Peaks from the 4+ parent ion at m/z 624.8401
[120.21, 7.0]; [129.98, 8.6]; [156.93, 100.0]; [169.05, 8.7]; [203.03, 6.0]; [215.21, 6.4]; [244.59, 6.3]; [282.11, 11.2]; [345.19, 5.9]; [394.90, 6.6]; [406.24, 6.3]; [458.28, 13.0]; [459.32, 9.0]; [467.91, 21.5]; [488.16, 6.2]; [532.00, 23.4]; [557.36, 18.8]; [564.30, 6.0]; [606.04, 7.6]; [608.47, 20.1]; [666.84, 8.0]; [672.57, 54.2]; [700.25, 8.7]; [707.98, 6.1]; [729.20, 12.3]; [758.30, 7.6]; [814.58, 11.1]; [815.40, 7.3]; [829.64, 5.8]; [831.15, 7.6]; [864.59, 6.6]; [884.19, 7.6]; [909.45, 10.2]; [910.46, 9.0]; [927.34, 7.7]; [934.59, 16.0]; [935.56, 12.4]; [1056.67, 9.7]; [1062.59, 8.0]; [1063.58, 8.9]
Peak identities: none made
Candidate: unknown
Observed mass: 2495.331 Da

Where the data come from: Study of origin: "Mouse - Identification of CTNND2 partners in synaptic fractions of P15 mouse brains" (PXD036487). The material is from Mus musculus. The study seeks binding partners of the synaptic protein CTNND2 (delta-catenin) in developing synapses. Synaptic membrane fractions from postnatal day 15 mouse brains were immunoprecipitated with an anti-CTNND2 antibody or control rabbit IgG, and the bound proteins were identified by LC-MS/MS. Experimental condition: strain: Swiss; material: brain synaptic membrane fraction; time: postnatal day 15. Digestion of the proteins employed trypsin. Fragmentation was carried out by HCD, with Orbitrap Fusion as the instrument. Fragment tolerance: 0.5 m/z.